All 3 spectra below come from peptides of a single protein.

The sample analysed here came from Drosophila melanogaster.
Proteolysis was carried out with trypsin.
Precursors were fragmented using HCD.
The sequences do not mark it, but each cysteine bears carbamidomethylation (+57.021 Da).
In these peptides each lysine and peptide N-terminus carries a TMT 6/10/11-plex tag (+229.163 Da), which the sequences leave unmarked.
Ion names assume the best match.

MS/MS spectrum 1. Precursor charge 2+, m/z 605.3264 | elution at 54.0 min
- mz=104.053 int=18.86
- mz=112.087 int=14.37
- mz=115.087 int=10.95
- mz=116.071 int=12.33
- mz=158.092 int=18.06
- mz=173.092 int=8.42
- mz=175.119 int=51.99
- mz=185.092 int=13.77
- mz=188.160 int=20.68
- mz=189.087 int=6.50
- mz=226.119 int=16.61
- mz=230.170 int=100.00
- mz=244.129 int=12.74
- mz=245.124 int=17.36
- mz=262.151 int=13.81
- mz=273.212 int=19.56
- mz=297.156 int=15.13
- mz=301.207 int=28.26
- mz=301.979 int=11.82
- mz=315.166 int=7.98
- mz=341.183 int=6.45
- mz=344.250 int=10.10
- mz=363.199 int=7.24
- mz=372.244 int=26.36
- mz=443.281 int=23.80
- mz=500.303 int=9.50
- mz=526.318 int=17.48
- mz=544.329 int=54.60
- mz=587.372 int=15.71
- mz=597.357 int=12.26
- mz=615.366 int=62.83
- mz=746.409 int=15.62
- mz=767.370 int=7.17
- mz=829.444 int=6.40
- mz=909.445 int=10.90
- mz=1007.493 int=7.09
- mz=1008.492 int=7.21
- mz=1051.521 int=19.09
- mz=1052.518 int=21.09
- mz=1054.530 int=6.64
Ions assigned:
175.119 → y1 +R
262.151 → y2 +S
363.199 → y3 +T
767.370 → y7
909.445 → y9 +AA
301.207 → b1 +A
372.244 → b2 +A
443.281 → b3 +A
544.329 → b4 +T
615.366 → b5 +A
746.409 → b6 +M
158.092 → y1-NH3
245.124 → y2-NH3
526.318 → b4-H2O
597.357 → b5-H2O
829.444 → b7-H2O
273.212 → a1
344.250 → a2
587.372 → a5
173.092 → internal-AT
189.087 → internal-TS
226.119 → internal-AAT-H2O
244.129 → internal-AAT
315.166 → internal-AATA
104.053 → imm. M
112.087 → imm. R-NH3
230.170 → tag ion
Possible sequences: {"AAATAMTTSR": "99%"}

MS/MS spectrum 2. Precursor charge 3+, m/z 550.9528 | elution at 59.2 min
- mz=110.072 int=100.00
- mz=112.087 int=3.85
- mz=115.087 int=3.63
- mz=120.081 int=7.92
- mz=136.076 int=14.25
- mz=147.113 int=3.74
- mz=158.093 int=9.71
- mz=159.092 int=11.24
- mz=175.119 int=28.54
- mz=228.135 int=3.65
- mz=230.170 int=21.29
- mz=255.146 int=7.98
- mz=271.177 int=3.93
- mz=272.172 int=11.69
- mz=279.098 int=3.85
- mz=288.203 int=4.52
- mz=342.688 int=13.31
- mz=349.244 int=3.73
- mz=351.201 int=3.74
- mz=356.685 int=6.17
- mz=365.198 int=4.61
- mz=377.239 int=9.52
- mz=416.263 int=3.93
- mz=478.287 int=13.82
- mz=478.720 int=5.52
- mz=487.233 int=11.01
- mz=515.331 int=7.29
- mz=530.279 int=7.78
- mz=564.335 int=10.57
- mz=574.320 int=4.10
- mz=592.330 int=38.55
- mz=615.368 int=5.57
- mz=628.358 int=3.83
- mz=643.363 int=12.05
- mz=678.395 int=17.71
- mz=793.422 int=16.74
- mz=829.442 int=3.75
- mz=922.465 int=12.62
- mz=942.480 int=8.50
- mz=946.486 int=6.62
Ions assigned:
175.119 → y1 +R
288.203 → y2 +L
416.263 → y3 +Q
515.331 → y4 +V
678.395 → y5 +Y
793.422 → y6 +D
922.465 → y7 +E
377.239 → b1 +F
478.287 → b2 +T
592.330 → b3 +N
365.198 → b4^2+ +H
487.233 → b6^2+ +ED
158.093 → y1-NH3
271.177 → y2-NH3
574.320 → b3-H2O
356.685 → b4-NH3^2+
478.720 → b6-NH3^2+
349.244 → a1
564.335 → a3
228.135 → internal-VQ
279.098 → internal-DY
110.072 → imm. H
112.087 → imm. R-NH3
120.081 → imm. F
136.076 → imm. Y
230.170 → tag ion
Possible sequences: {"FTNHEDYVQLR": "99%"}

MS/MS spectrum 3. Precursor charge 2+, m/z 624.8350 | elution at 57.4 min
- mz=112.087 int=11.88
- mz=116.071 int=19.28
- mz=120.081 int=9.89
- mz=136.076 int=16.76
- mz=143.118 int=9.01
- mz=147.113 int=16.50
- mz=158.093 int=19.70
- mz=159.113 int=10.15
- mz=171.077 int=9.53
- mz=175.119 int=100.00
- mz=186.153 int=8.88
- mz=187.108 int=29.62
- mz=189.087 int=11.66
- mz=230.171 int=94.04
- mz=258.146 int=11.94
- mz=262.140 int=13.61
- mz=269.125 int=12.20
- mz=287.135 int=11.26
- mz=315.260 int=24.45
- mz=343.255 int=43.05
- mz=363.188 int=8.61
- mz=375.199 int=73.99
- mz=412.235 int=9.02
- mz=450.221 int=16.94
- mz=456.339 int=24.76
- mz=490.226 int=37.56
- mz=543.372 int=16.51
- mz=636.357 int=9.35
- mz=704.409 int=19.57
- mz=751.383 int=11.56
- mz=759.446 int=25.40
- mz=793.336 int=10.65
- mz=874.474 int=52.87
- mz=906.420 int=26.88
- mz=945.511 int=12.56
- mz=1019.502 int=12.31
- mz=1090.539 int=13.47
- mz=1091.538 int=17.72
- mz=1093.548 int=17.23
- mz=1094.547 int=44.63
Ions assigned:
175.119 → y1 +R
375.199 → y3 +AE
490.226 → y4 +D
793.336 → y7 +STD
906.420 → y8 +L
343.255 → b1 +L
456.339 → b2 +L
543.372 → b3 +S
759.446 → b5 +TD
874.474 → b6 +D
945.511 → b7 +A
158.093 → y1-NH3
287.135 → y2-NH3
315.260 → a1
171.077 → internal-ST-H2O
189.087 → internal-ST
112.087 → imm. R-NH3
230.171 → tag ion
Possible sequences: {"LLSTDDAER": "99%"}

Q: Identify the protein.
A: Precocious dissociation of sisters 5, isoform A (pds5, A1Z8S6).

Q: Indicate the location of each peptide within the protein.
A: LLSTDDAER (272-280), FTNHEDYVQLR (1034-1044), AAATAMTTSR (1159-1168).

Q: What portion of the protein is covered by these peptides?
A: In residues: 30 of 1218, or 2%.